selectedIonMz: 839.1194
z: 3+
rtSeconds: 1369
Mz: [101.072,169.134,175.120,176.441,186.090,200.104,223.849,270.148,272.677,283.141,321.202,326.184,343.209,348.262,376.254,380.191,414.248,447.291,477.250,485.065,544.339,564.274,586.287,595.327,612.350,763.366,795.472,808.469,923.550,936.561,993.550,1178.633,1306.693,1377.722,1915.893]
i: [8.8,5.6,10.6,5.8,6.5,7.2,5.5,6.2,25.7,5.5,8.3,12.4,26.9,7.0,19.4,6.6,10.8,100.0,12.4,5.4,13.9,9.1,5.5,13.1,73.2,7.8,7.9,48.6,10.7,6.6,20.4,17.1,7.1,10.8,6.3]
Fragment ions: 175.120 (y1), 343.209 (y3), 414.248 (y4), 612.350 (y6), 808.469 (y8), 993.550 (y10), 1178.633 (y12), 1306.693 (y13), 1377.722 (y14), 376.254 (b1), 447.291 (b2), 544.339 (b3), 795.472 (b6), 326.184 (y3-NH3), 595.327 (y6-NH3), 348.262 (a1), 186.090 (int GQ), 200.104 (int QA), 270.148 (int PTA), 283.141 (int PGQ), 380.191 (int PPGQ), 477.250 (int PPPGQ), 101.072 (imm. Q)
Best hit: (+304.21)-AAPPPGQSQAQGQGQPVPTAPAR, probability 99%
Mods: a TMTpro tag on the N-terminus; Chemical formula: C102[13C]7H176N32[15N]2O34; Share of listed intensity explained: 82%; Neutral mass: 2514.336 Da

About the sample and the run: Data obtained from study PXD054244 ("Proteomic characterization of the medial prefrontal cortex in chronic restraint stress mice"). The sample was sourced from Mus musculus. Conditions of this sample: material: medial prefrontal cortex. Peptides were produced with trypsin as the protease. Acquisition was done on Orbitrap Fusion Lumos.